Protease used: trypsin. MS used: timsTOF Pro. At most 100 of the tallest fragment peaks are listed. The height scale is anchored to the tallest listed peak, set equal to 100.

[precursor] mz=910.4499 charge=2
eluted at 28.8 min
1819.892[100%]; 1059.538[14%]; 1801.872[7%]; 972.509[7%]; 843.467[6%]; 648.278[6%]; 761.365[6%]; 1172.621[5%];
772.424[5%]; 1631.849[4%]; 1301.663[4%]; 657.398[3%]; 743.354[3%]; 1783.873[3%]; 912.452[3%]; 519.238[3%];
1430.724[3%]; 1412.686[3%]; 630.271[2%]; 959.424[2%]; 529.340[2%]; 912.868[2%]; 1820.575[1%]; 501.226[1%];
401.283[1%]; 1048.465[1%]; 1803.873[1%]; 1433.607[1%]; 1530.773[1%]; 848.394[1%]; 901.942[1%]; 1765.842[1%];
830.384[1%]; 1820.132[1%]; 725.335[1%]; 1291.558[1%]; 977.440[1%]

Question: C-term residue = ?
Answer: R, arginine.

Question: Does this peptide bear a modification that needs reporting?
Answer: Nope.

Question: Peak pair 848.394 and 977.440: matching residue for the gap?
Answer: The spacing comes out at 129.046. That corresponds to glutamate (E), residue mass 129.043.

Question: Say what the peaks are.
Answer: y3 = 401.283, y4 = 529.340, y5 = 657.398, y6 = 772.424, y7 = 843.467, y8 = 972.509, y9 = 1059.538, y10 = 1172.621, y11 = 1301.663, y13 = 1530.773, b5 = 519.238, b6 = 648.278, b7 = 761.365, b8 = 848.394, b9 = 977.440, b10 = 1048.465, b12 = 1291.558, y12-NH3 = 1412.686, b5-H2O = 501.226, b6-H2O = 630.271, b7-H2O = 743.354, b8-H2O = 830.384, b9-H2O = 959.424, parent-NH3²⁺ = 901.942, parent = 1819.892

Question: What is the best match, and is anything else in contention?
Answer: TSTTQELSEADQQLLR, probability 99%

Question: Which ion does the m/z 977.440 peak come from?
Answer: Identity of m/z 977.440: b9 - the first 9 residues (TSTTQELSE), charge 1+.